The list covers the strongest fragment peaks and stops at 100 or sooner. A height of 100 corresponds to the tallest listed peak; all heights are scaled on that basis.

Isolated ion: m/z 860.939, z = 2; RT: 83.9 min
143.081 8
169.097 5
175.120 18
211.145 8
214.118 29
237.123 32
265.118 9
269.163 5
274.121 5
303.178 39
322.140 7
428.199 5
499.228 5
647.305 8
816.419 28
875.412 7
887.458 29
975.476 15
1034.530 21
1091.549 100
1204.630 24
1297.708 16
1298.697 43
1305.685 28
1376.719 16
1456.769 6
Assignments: y1 +R (175.120); y3 +GA (303.178); y8 (816.419); y9 +A (887.458); y10 +F (1034.530); y11 +G (1091.549); y12 +L (1204.630); y13 +T (1305.685); y14 +A (1376.719); b2 +AA (143.081); b3 +A (214.118); b6-H2O (499.228); internal-AAM (274.121)
Putative IDs:
  AAAMATLGFAGVEIDGAR (99%)
PTMs: none | Calculated mass: 1719.8614 Da

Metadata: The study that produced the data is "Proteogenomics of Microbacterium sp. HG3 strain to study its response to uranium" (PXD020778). Organism(s): Microbacterium sp. Sample details: strain: HG3. Digestion: trypsin. Data acquired on Q Exactive HF.